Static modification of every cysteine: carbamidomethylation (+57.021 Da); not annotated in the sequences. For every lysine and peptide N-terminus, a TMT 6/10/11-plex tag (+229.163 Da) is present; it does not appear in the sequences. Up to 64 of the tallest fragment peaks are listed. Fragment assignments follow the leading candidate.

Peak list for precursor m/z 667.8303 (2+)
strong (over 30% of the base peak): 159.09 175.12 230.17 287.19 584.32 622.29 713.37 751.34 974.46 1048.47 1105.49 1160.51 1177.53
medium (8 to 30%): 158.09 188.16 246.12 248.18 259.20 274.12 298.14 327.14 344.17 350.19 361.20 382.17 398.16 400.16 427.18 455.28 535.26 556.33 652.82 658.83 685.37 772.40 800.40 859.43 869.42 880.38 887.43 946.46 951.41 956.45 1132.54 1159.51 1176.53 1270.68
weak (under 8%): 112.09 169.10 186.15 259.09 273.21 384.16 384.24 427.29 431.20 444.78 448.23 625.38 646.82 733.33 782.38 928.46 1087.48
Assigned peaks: 175.12: y1; 361.20: y2; 448.23: y3; 535.26: y4; 622.29: y5; 751.34: y6; 880.38: y7; 951.41: y8; 1048.47: y9; 287.19: b1; 384.24: b2; 455.28: b3; 584.32: b4; 713.37: b5; 800.40: b6; 887.43: b7; 974.46: b8; 158.09: y1-NH3; 344.17: y2-NH3; 431.20: y3-NH3; 733.33: y6-H2O; 782.38: b6-H2O; 869.42: b7-H2O; 956.45: b8-H2O; 259.20: a1; 427.29: a3; 556.33: a4; 685.37: a5; 772.40: a6; 859.43: a7; 946.46: a8; 658.83: precursor-H2O++; 169.10: int. PA; 246.12: int. SW-CO; 259.09: int. EE; 274.12: int. SW; 298.14: int. PAE; 427.18: int. PAEE; 112.09: imm. R-NH3; 159.09: imm. W; 230.17: cleaved tag
Call: GPAEESSSWR - 0.99
PTMs: only the fixed ones; Formula: C54[13C]4H88N15[15N]O20; Mass error: -0.4 ppm; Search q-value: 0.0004; Protein's organism: Mus musculus; Observed mass: 1333.646 Da; Order taken from the database: none

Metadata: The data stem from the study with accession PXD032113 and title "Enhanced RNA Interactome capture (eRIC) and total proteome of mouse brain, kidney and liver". Sample species: Mus musculus. Organ cryosections UV-crosslinked (254 nm) or not, lysed, poly(A) RNPs captured on LNA2.T beads and RNase-eluted; SP3 digestion, TMT10plex labelling, high-pH fractionation; nano-LC C18 on Orbitrap Fusion Lumos, positive DDA. Recorded for this sample: strain: C57BL/6J; genotype: wild type. Cleaved with trypsin. Data were collected on Orbitrap Fusion Lumos.